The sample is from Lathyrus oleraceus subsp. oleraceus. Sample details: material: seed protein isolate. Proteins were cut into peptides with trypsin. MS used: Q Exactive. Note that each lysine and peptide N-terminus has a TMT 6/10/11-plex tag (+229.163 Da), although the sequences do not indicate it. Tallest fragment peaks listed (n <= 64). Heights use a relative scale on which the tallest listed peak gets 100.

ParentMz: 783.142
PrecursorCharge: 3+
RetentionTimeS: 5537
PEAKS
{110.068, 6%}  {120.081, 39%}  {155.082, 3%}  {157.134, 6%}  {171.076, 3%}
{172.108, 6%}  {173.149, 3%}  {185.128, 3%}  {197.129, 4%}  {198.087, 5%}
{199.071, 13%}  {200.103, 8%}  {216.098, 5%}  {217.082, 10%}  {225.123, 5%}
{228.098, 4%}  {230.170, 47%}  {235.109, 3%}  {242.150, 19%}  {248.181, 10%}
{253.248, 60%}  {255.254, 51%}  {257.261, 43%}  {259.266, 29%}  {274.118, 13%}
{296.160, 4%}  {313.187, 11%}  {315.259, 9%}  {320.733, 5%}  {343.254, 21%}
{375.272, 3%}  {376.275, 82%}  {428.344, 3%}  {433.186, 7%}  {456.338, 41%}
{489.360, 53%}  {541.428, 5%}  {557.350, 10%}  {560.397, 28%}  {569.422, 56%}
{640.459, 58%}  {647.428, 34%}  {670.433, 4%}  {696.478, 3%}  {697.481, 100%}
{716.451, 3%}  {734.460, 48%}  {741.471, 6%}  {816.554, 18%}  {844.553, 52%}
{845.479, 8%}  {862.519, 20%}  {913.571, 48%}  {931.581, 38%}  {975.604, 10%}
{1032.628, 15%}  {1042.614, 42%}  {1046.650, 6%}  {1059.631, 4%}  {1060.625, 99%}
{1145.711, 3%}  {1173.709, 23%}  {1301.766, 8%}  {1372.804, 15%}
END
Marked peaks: [(376.275, "y1"), (489.360, "y2"), (560.397, "y3"), (647.428, "y4"), (734.460, "y5"), (862.519, "y6"), (975.604, "y7"), (1046.650, "y8"), (343.254, "b1"), (456.338, "b2"), (569.422, "b3"), (640.459, "b4"), (697.481, "b5"), (844.553, "b6"), (931.581, "b7"), (1060.625, "b8"), (1173.709, "b9"), (1301.766, "b10"), (1372.804, "b11"), (716.451, "y5-18"), (913.571, "b7-18"), (1042.614, "b8-18"), (315.259, "a1"), (428.344, "a2"), (541.428, "a3"), (816.554, "a6"), (1032.628, "a8"), (1145.711, "a9"), (157.134, "internal-LA-28"), (172.108, "internal-QA-28"), (185.128, "internal-LA"), (198.087, "internal-QS-18"), (199.071, "internal-SE-18"), (200.103, "internal-QA"), (216.098, "internal-QS"), (217.082, "internal-SE"), (235.109, "internal-FS"), (242.150, "internal-IQ"), (313.187, "internal-IQA"), (120.081, "Imm-F"), (230.170, "cleaved tag")]
Suggested sequence: LLLAGFSEIQALQSSAIK [very high, 99%]
Formula: C102[13C]8H185N23[15N]2O30
Bond coverage: 17 of 17
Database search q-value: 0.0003
From protein: Anamorsin homolog (KIW84_073998, A0A9D4ZWA8)
Position in protein: 114-131
Species: Pisum sativum
Precursor neutral mass: 2346.404 Da
Order not fixed by the main ion series: none